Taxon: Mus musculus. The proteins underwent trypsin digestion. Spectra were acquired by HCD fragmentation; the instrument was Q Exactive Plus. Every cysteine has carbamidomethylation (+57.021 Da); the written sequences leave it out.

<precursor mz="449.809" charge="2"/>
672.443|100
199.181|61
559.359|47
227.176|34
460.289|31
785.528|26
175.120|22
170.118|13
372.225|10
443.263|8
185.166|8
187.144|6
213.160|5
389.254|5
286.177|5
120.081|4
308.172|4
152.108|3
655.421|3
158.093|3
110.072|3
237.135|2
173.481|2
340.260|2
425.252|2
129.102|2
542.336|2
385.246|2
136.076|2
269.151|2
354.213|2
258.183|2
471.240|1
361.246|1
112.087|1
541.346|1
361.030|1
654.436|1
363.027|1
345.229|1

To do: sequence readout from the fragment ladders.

Taking the precursor at m/z 449.809 with its charge of 2+, we get a neutral mass of 897.603 Da.

y fragments, read from the C-terminus, starting with one water and one proton (19.018):
y1 175.120: +156.102 = R
y 389.254: +214.134 = maybe L/I + T; order not shown
y 460.289: +71.035 = A
y 559.359: +99.070 = V
y 672.443: +113.084 = L/I
y 785.528: +113.085 = L/I
Subtract the last y ion from the whole peptide (MH+): 113.08 = L/I

From a start of one proton (1.007), the b ions read from the N-terminal end:
b2 227.176: +226.169 = possibly L/I + L/I
b3 340.260: +113.084 = L/I

So far the sequence reads LLLVA[214.134]R, with masses in place of the unread parts. Read L as L or I.

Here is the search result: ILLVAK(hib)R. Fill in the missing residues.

The gap of 214.134 is K(hib), calculated 214.132.
Its calculated mass is 897.601 Da, and the precursor gives 897.603.

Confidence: strong, 90%
Annotation: 672.443 y5; 199.181 a2; 559.359 y4; 227.176 b2; 460.289 y3; 785.528 y6; 175.120 y1; 372.225 y2-NH3; 443.263 y3-NH3; 185.166 int LV-CO; 213.160 int LV; 389.254 y2; 286.177 int AK(hib); 655.421 y5-NH3; 158.093 y1-NH3; 340.260 b3; 542.336 y4-NH3; 385.246 int VAK(hib); 258.183 int AK(hib)-CO; 112.087 immonium R-NH3; 541.346 y4-H2O